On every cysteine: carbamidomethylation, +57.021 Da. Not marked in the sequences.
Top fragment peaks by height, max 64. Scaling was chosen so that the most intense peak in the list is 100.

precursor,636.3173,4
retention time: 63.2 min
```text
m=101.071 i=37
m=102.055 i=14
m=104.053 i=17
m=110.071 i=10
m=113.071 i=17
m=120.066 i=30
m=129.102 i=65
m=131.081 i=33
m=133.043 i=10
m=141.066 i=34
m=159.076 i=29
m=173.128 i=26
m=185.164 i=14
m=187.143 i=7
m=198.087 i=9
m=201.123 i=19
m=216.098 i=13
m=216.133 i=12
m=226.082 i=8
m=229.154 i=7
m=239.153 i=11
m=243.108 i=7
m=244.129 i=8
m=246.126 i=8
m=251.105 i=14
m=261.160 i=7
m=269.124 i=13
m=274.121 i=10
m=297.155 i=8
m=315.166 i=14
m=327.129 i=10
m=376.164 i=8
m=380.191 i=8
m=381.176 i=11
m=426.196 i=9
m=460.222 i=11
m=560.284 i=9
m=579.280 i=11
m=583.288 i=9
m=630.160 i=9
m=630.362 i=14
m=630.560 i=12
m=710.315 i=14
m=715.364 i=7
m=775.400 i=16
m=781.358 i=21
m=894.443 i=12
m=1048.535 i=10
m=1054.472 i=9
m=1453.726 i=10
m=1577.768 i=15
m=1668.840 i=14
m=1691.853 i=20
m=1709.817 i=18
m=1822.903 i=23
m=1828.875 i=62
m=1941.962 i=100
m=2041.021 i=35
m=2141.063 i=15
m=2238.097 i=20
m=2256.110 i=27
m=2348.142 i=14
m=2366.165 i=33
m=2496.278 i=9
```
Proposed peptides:
1. GTQNTVICSKLASKCLAMKAEMT | almost certain
Chemical formula: C104H184N30O35S4
Calculated mass: 2541.2423 Da
Precursor mass error: -0.9 ppm
Protein: Epithelial cell adhesion molecule (Epcam, Q99JW5)
Position in protein: 52-74
Observed mass: 2541.240 Da
Order taken from the database: G1-T2, N4-T5, S9-K10, L11-K14, K19-E21
Assigned peaks:
```text
m=101.071 i=37 (immonium Q)
m=102.055 i=14 (y1-H2O)
m=104.053 i=17 (immonium M)
m=110.071 i=10 (none)
m=113.071 i=17 (none)
m=120.066 i=30 (y1)
m=129.102 i=65 (none)
m=131.081 i=33 (a2)
m=133.043 i=10 (immonium C(cam))
m=141.066 i=34 (b2-H2O)
m=159.076 i=29 (b2)
m=173.128 i=26 (internal TV-CO)
m=185.164 i=14 (none)
m=187.143 i=7 (none)
m=198.087 i=9 (internal NT-H2O)
m=201.123 i=19 (internal TV)
m=216.098 i=13 (internal NT)
m=216.133 i=12 (internal SK)
m=226.082 i=8 (none)
m=229.154 i=7 (none)
m=239.153 i=11 (none)
m=243.108 i=7 (internal QN)
m=244.129 i=8 (none)
m=246.126 i=8 (internal IC-CO)
m=251.105 i=14 (y2)
m=261.160 i=7 (none)
m=269.124 i=13 (b3-H2O)
m=274.121 i=10 (internal IC)
m=297.155 i=8 (internal NTV-H2O)
m=315.166 i=14 (internal NTV)
m=327.129 i=10 (none)
m=376.164 i=8 (internal CSK)
m=380.191 i=8 (none)
m=381.176 i=11 (none)
m=426.196 i=9 (none)
m=460.222 i=11 (internal VICS)
m=560.284 i=9 (none)
m=579.280 i=11 (y5)
m=583.288 i=9 (b6-H2O)
m=630.160 i=9 (none)
m=630.362 i=14 (none)
m=630.560 i=12 (none)
m=710.315 i=14 (y6)
m=715.364 i=7 (none)
m=775.400 i=16 (none)
m=781.358 i=21 (y7)
m=894.443 i=12 (y8)
m=1048.535 i=10 (none)
m=1054.472 i=9 (y9)
m=1453.726 i=10 (y13)
m=1577.768 i=15 (none)
m=1668.840 i=14 (y15)
m=1691.853 i=20 (none)
m=1709.817 i=18 (none)
m=1822.903 i=23 (none)
m=1828.875 i=62 (y16)
m=1941.962 i=100 (y17)
m=2041.021 i=35 (y18)
m=2141.063 i=15 (none)
m=2238.097 i=20 (y20-H2O)
m=2256.110 i=27 (y20)
m=2348.142 i=14 (none)
m=2366.165 i=33 (y21-H2O)
m=2496.278 i=9 (none)
```

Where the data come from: The biological material was derived from Mus musculus. The experiment did not involve protease digestion of the sample. MS used: Q Exactive.